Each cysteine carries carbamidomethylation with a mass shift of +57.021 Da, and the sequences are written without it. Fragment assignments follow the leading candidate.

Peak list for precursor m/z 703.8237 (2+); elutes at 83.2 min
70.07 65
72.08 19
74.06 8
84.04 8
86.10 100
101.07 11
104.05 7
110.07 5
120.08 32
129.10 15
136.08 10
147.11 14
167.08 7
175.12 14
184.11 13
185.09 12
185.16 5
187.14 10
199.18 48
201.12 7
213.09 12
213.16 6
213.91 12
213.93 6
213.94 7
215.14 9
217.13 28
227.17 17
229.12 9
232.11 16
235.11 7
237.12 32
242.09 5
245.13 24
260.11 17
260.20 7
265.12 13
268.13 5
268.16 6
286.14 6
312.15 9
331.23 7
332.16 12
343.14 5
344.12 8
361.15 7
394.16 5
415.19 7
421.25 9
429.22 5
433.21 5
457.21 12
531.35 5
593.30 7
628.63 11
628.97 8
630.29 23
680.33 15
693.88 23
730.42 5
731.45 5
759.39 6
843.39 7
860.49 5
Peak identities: 175.12 -> y(1) +R; 421.25 -> y(3) +FV; 593.30 -> y(5) +GD; 680.33 -> y(6) +S; 843.39 -> y(7) +Y; 630.29 -> y(11)^2; 245.13 -> b(2) +FP; 332.16 -> b(3) +S; 433.21 -> b(4) +T; 415.19 -> b(4)-18; 217.13 -> a(2); 268.13 -> internal-PST-18; 286.14 -> internal-PST; 70.07 -> imm(P); 72.08 -> imm(V); 74.06 -> imm(T); 104.05 -> imm(M); 120.08 -> imm(F); 136.08 -> imm(Y)
Assignment: FPSTMYSGDFVR
Assignment confidence: confident, 99%
Chemical formula: C64H91N15O19S | Calculated mass: 1405.6336 Da | Precursor error: -0.6 ppm | Share of listed intensity explained: 35% | Bonds covered: 9 of 11 | Species: Cryptococcus neoformans | Precursor neutral mass: 1405.633 Da | Order not fixed by the main ion series: G8-D9, F10-V11

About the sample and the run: Sample: Cryptococcus neoformans VNI. The sample: strain: clinical isolate 2807 (VNI); material: cytoplasmic protein extract of yeast cells; medium: minimal medium. The digestion used trypsin. Mass spectrometer: Q Exactive HF.